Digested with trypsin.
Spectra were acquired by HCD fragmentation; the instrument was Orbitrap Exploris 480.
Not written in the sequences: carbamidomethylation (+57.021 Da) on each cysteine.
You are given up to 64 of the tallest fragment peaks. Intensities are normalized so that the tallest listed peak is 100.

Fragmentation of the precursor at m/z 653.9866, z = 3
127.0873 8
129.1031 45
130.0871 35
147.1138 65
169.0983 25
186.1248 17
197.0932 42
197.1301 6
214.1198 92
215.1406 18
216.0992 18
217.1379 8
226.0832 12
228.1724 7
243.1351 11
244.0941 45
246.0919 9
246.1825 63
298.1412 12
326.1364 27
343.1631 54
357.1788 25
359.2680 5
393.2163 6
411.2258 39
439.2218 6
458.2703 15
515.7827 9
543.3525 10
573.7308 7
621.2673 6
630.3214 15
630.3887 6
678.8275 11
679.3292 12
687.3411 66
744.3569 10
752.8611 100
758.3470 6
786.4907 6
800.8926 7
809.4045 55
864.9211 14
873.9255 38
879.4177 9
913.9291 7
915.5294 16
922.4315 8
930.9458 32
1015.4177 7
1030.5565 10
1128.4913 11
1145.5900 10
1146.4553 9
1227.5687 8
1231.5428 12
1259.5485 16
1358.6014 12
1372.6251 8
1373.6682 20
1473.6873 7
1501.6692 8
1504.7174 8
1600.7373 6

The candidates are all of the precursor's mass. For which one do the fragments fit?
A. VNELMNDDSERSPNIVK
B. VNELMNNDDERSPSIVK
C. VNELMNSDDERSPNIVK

Candidate B, VNELMNNDDERSPSIVK.

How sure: almost certain
Fragment ions: y1 = 147.1138; y2 = 246.1825; y3 = 359.2680; y5 = 543.3525; y6 = 630.3887; y7 = 786.4907; y8 = 915.5294; y8 2+ = 458.2703; y9 = 1030.5565; y9 2+ = 515.7827; y10 = 1145.5900; y11 2+ = 630.3214; y12 = 1373.6682; y12 2+ = 687.3411; y13 = 1504.7174; y13 2+ = 752.8611; y14 2+ = 809.4045; y15 2+ = 873.9255; y16 2+ = 930.9458; b2 = 214.1198; b3 = 343.1631; y1-H2O = 129.1031; y1-NH3 = 130.0871; y2-H2O = 228.1724; y4-NH3 2+ = 215.1406; y12-NH3 2+ = 678.8275; y14-NH3 2+ = 800.8926; y15-H2O 2+ = 864.9211; y16-NH3 2+ = 922.4315; b2-NH3 = 197.0932; b3-NH3 = 326.1364; b4-NH3 = 439.2218; a2 = 186.1248; int NE-CO = 216.0992; int NE-H2O = 226.0832; int EL = 243.1351; int NE = 244.0941; int MN = 246.0919; int NEL = 357.1788; y12-NH3 2+ iso1 = 679.3292